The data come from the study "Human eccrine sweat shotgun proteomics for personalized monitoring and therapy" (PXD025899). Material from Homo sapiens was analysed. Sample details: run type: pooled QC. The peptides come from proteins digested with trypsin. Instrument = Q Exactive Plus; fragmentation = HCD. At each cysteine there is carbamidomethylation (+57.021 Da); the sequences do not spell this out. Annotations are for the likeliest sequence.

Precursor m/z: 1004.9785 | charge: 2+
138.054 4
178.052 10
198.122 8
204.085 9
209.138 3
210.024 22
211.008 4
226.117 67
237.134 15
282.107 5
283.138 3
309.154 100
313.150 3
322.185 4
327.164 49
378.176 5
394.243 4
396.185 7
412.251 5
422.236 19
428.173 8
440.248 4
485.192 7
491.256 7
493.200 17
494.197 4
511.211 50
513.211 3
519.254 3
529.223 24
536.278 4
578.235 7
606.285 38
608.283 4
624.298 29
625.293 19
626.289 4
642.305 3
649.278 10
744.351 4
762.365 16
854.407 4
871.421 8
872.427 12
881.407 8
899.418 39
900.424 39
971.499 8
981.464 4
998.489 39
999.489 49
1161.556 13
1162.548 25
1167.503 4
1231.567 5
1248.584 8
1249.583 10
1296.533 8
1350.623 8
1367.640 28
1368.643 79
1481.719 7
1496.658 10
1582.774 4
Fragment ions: y(5) = 606.29 | y(12) = 1367.64 | b(4) = 428.17 | b(5) +T = 529.22 | b(6) +I = 642.31 | b(3)-H2O = 282.11 | b(5)-H2O = 511.21 | b(6)-H2O = 624.30 | internal PQT-H2O = 309.15 | internal SPQ = 313.15 | internal ALH = 322.19 | internal PQT = 327.16 | internal PQTI = 440.25 | internal PTYTDA = 649.28
Rank 1: DSPQTIPTYTDALHVYST
Reliability: 0.60
Also possible: none of these (prob. 0.40)